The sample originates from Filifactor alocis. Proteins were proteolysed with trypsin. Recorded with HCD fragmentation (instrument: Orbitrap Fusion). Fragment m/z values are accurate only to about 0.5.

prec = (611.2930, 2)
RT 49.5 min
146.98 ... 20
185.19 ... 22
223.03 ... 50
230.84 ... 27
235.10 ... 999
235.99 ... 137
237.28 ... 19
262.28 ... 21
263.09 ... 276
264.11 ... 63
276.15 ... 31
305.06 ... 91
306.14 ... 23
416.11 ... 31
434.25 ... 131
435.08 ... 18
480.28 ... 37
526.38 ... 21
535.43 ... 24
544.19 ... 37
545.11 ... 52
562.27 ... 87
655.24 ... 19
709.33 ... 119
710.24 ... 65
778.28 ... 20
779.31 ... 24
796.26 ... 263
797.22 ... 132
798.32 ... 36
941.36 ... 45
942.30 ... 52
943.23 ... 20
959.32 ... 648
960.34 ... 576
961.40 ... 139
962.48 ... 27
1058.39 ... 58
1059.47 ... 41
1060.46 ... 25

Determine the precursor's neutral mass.
Neutral mass: 1220.571 Da; formula: (m/z − 1.00728) × 2.

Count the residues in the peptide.
Residue count: 10.

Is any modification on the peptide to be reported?
No modifications to list.

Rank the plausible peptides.
- YVYSFQEGTK (high, 99%)

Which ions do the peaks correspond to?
{"146.98": "y1", "305.06": "y3", "434.25": "y4", "562.27": "y5", "709.33": "y6", "796.26": "y7", "959.32": "y8", "480.28": "y8++", "263.09": "b2", "416.11": "y4-H2O", "544.19": "y5-H2O", "545.11": "y5-NH3", "778.28": "y7-H2O", "779.31": "y7-NH3", "941.36": "y8-H2O", "942.30": "y8-NH3", "235.10": "a2", "435.08": "y4 M+1", "710.24": "y6 M+1", "797.22": "y7 M+1", "943.23": "y8-NH3 M+1"}

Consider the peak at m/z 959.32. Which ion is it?
m/z 959.32 represents y8, namely the last 8 residues (YSFQEGTK), charge 1+.

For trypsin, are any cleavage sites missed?
Missed sites: 0.